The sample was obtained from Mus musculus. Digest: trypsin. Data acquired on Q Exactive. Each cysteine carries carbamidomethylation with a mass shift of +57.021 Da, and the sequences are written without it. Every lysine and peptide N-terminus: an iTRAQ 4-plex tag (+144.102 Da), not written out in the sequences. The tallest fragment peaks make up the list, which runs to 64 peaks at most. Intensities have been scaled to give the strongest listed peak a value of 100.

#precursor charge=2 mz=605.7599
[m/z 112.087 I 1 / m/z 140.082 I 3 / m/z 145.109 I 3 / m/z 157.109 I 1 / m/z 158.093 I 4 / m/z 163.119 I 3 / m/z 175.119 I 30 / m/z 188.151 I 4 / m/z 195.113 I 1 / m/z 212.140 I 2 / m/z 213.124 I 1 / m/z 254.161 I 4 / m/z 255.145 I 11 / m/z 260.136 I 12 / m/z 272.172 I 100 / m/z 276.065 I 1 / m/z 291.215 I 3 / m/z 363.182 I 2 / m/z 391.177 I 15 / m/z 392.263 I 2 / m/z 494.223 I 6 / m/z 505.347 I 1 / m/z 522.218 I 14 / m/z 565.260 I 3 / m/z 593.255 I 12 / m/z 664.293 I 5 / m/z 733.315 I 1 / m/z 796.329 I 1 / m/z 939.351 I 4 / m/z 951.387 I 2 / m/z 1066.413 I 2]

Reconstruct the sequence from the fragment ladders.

The 2+ precursor at m/z 605.7599 corresponds to a neutral mass of 1209.505 Da.

y ladder (C-terminus first), start = water + proton (19.018):
y1 175.119: +156.101 = R
y2 272.172: +97.053 = P
y 951.387: +679.215 = an unread stretch
From the final y ion to the full peptide (MH+): 259.13 = tentatively D, after taking off the terminal +144.10

The b-ion series, read from the N-terminus, with a start of 1.007 (one proton):
b1 260.136: +259.129 = tentatively D, after taking off the terminal +144.10
b2 391.177: +131.041 = M
b3 522.218: +131.041 = M
b4 593.255: +71.037 = A
b5 664.293: +71.038 = A
b7 939.351: +275.058 = tentatively C(+57.02) + D, order unknown
Interval from the last b ion to the full peptide (MH+ less H2O): 253.15 = tentatively P + R, order unknown

These singly charged ions give only part of the sequence: [259.129 Da]MMAA[275.058 Da]PR.

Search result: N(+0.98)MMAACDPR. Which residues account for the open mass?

The gap of 259.129 is (+144.10)-N(+0.98), calculated 259.129.
The gap of 275.058 is C(+57.02)D, calculated 275.058.
The whole peptide comes to 1209.506 Da, against 1209.505 measured.

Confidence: 0.99
Assigned peaks: y2 at 272.172; y1 at 175.119; b2 at 391.177; b3 at 522.218; b1 at 260.136; b4 at 593.255; y2-17 at 255.145; a3 at 494.223; b5 at 664.293; y2-18 at 254.161; b7 at 939.351; y1-17 at 158.093; tag ion at 145.109; a4 at 565.260; a2 at 363.182; y8 at 951.387; imm(R-17) at 112.087; y1-18 at 157.109; CD internal at 276.065